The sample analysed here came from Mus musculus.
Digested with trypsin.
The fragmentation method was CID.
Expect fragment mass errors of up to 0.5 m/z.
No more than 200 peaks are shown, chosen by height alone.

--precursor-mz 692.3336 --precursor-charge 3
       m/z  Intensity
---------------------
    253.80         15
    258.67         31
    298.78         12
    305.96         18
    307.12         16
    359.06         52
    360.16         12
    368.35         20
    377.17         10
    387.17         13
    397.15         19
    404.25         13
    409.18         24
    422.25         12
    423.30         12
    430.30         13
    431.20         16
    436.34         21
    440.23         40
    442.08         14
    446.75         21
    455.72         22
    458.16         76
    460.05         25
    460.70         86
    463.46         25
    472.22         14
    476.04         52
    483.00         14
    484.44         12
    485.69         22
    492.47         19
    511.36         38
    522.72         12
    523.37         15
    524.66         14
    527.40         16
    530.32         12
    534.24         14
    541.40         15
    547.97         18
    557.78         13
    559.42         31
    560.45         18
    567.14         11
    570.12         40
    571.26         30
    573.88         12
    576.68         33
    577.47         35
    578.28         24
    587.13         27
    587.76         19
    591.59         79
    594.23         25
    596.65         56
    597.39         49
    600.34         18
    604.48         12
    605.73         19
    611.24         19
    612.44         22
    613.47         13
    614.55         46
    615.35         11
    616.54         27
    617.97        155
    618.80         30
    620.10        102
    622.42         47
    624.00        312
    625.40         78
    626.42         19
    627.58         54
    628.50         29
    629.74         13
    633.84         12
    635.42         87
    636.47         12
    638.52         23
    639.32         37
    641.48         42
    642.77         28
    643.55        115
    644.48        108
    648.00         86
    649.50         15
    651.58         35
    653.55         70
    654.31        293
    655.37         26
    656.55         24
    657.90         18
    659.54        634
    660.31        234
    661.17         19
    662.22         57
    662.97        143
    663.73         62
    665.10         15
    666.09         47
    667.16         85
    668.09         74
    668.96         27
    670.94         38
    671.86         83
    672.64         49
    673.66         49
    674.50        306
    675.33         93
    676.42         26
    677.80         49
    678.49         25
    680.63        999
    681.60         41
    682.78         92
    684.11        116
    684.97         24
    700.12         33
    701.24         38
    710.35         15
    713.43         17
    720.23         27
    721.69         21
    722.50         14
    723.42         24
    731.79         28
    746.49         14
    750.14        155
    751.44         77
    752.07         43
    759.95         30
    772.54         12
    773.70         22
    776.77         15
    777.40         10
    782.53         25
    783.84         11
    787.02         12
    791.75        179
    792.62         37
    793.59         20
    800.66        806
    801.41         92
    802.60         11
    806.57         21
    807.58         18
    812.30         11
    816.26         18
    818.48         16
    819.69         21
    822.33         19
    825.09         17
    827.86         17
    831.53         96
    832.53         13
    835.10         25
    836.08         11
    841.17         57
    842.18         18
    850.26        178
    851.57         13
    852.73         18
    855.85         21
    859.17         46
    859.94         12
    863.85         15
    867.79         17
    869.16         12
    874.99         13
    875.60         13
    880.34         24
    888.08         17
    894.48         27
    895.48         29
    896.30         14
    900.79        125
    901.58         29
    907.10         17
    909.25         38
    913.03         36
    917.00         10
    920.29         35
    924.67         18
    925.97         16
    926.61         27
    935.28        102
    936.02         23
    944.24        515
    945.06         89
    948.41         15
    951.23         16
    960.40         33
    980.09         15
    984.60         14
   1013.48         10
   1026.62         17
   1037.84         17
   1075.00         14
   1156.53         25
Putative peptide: STSTVTLFSGGGAKS[+79.9663]PGTPSR
Certainty: probable
Other contenders: STSTVTLFSGGGAKSPGT[+79.9663]PSR [outside chance]
The site of the modification is ambiguous.
PTMs: phosphorylation on S15
Chemical formula: C84H140N25O34P
Precursor mass error: +2.8 ppm
Share of listed intensity explained: 25%
Bond coverage: 6 of 20
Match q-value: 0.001
From protein: Myocardial zonula adherens protein (Myzap, Q3UIJ9)
Location: 4-24
Species: Mus musculus
Measured neutral mass: 2073.979 Da
Peak assignments, assuming the first: 620.10 = y13^2+, 750.14 = y15^2+, 800.66 = y16^2+, 900.79 = y18^2+, 944.24 = y19^2+, 648.00 = b14^2+, 682.78 = b15-H3PO4^2+, 850.26 = y17^2+ or b18-H2O^2+, 659.54 = parent-H3PO4^3+